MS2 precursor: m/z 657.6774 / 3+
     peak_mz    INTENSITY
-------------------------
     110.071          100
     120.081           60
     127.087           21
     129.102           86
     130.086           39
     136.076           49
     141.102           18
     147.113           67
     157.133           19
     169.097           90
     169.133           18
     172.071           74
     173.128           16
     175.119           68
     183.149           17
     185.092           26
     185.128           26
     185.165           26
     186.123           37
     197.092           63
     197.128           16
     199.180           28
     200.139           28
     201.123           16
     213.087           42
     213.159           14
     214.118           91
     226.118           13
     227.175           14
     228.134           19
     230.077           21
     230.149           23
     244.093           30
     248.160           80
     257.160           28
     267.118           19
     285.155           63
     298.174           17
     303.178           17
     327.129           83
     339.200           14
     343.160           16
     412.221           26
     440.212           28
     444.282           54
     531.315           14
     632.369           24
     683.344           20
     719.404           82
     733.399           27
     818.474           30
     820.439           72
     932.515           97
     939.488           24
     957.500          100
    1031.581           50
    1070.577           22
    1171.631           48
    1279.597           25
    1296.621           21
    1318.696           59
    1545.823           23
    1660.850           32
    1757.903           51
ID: VNPDNLFTLHSTTSPVTK (0.99)
Modifications: none
Monoisotopic mass: 1970.0109 Da
Precursor error: -0.3 ppm
Intensity explained: 59%
Bonds covered: 12 of 17
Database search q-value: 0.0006
Residues the ladder does not order: V1-N2, N5-L6, S11-T13, P15-V16
Fragment annotation:
110.07	immonium H
120.08	immonium F
129.10	y1-H2O
130.09	y1-NH3
147.11	y1
169.13	int. PV-CO
173.13	int. VT-CO
185.09	int. SP
186.12	a2
197.09	b2-NH3
197.13	int. PV
200.14	int. NL-CO
201.12	int. VT
213.09	int. PD
214.12	b2
228.13	int. NL
230.08	int. DN
230.15	y2-H2O
248.16	y2
298.17	int. PVT
327.13	int. NPD
343.16	int. DNL
440.21	int. PDNL
444.28	y4
531.32	y5
820.44	y8
939.49	y9-H2O
957.50	y9
1070.58	y10
1171.63	y11
1318.70	y12
1545.82	y14
1660.85	y15
1757.90	y16

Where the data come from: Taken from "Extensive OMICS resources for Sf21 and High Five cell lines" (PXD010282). Species listed for the study: Spodoptera frugiperda and Trichoplusia ni. The sample: strain: Sf21; material: cells; extract: tryptic peptides, high pH reversed-phase prefractionated; method: MaxQuant Andromeda peak list, HCD FTMS. Digestion: trypsin. Processing: isotope clusters collapsed and converted to charge 1; other peaks left as measured.